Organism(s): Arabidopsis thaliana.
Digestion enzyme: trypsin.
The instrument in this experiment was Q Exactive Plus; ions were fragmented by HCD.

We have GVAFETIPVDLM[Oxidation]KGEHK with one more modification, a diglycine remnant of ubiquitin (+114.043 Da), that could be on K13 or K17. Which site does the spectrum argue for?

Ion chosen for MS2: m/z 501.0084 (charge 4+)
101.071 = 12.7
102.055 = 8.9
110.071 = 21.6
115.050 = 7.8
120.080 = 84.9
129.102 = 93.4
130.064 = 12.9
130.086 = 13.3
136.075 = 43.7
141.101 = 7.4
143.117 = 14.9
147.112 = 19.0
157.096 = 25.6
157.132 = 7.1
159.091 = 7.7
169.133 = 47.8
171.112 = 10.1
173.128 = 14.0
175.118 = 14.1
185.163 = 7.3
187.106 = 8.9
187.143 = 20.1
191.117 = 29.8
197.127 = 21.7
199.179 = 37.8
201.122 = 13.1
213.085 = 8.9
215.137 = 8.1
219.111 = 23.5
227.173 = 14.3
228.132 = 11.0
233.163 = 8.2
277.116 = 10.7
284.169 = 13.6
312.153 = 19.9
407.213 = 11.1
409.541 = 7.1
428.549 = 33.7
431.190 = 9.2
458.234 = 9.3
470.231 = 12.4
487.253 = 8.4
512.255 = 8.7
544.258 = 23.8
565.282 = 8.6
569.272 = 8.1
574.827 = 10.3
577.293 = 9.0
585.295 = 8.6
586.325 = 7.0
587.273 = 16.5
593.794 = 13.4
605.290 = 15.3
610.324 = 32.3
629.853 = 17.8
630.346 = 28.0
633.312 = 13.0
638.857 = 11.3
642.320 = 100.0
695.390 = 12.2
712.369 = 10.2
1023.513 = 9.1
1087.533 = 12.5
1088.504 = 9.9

The modification is assigned to K13: GVAFETIPVDLM[Oxidation]K[GG]GEHK. Agreement with y1 at 147.112, y2 at 284.169 and y4 at 470.231 is found for K13 but not for K17.

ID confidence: firm, 99%
Assigned peaks:
m/z 642.320: y10^2
m/z 129.102: a2
m/z 120.080: Imm-F
m/z 169.133: PV-CO internal
m/z 428.549: y10^3
m/z 610.324: y10-CH4SO^2
m/z 191.117: AF-CO internal
m/z 157.096: b2
m/z 544.258: y8^2
m/z 219.111: AF internal
m/z 197.127: PV internal
m/z 110.071: Imm-H
m/z 187.143: TI-CO internal
m/z 312.153: PVD internal
m/z 147.112: y1
m/z 587.273: b6-H2O
m/z 605.290: b6
m/z 143.117: VA-CO internal
m/z 284.169: y2
m/z 593.794: y9^2
m/z 130.086: y1-NH3
m/z 633.312: y10-H2O^2
m/z 470.231: y4
m/z 228.132: b3
m/z 277.116: FE internal
m/z 712.369: y5
m/z 171.112: VA internal
m/z 1023.513: y8-CH4SO
m/z 577.293: a6
m/z 102.055: Imm-E
m/z 215.137: TI internal